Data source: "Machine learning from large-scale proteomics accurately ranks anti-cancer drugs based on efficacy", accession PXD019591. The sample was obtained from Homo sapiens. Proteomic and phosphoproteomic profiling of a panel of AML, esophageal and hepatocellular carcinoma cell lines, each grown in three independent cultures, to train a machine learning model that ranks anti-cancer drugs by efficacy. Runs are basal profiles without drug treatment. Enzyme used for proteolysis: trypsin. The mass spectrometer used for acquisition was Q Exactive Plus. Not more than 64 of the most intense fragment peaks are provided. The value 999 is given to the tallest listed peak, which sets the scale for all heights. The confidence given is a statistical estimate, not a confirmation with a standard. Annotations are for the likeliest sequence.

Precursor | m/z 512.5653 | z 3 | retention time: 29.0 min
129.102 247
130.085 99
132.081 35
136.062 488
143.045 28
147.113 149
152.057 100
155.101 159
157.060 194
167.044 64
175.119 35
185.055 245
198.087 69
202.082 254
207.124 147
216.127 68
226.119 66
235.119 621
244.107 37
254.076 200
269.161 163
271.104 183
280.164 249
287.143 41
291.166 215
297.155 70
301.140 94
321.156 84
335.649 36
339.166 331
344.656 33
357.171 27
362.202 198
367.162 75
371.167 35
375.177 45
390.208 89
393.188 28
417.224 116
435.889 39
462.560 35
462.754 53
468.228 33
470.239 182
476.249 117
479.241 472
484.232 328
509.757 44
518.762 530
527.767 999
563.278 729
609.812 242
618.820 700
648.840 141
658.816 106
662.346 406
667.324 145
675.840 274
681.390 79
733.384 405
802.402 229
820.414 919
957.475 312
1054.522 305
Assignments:
| m/z | ion |
|---|---|
| 129.102 | y1-H2O |
| 130.085 | y1-NH3 |
| 147.113 | y1 |
| 185.055 | b2-NH3 |
| 202.082 | b2 |
| 207.124 | int. PH-CO |
| 235.119 | int. PH |
| 271.104 | b3-H3PO4 |
| 291.166 | y3 |
| 362.202 | y4 |
| 393.188 | int. PHSA |
| 470.239 | y10-H2O++ |
| 476.249 | y5 |
| 479.241 | y10++ |
| 518.762 | y11-H2O++ |
| 527.767 | y11++ |
| 563.278 | y6 |
| 618.820 | y13-H3PO4++ |
| 662.346 | y7 |
| 675.840 | y14-H3PO4++ |
| 733.384 | y8 |
| 802.402 | y9-H2O |
| 820.414 | y9 |
| 957.475 | y10 |
| 1054.522 | y11 |
Sequence: SNS[+79.9663]LPHSAVSNAGSK, probability 0.99
Mods: phosphorylation on S3 | Calculated monoisotopic mass: 1534.6777 Da | Precursor error: -2.4 ppm | Intensity explained: 68% | Source protein: WD repeat-containing protein 20 (WDR20, Q8TBZ3) | Organism: Homo sapiens | Neutral mass: 1534.674 Da | Order not fixed by the main ion series: S1-N2, S3-L4, G13-S14